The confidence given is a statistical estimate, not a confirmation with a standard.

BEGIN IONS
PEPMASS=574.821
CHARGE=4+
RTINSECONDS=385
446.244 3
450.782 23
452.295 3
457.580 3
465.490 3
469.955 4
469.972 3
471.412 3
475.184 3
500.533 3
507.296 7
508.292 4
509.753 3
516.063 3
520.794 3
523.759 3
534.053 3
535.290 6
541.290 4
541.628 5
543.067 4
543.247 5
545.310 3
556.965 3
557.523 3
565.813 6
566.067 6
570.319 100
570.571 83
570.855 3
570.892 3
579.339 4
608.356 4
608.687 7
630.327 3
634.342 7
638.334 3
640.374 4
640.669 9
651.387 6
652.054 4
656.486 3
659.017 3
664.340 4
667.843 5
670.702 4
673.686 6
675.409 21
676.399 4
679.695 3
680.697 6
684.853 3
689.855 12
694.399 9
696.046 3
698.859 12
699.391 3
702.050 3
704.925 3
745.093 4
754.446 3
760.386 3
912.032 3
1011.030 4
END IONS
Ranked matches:
1) ESEKSAKEKELHPKTQSVLK (prob. 0.90)
Formula: C99H170N28O34
Theoretical neutral mass: 2295.2434 Da
Bonds covered: 9 of 19
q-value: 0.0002
From protein: NADH dehydrogenase [ubiquinone] flavoprotein 3, mitochondrial (Ndufv3, Q8BK30)
Protein positions: 38-57
Organism: Mus musculus
Measured neutral mass: 2295.255 Da
Peak annotations: y6 (675.409), y8^2 (450.782), y11^2 (640.374), y12^3 (469.955), y15^3 (579.339), y16^2 (912.032), y16^3 (608.356), b7 (760.386), b11^2 (630.327), b12^2 (698.859), b14^3 (541.290), b18^3 (679.695), b5-H2O (543.247), b12-H2O^2 (689.855), prec-H2O^4 (570.319), prec-NH3^4 (570.571), internal-KELH (508.292), b14^3 isotope (541.628), y16^3 isotope (608.687)

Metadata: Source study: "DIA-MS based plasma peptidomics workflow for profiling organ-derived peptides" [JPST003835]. The sample was sourced from Mus musculus. A protease was not used on the sample before the peptides were measured. Run on timsTOF HT.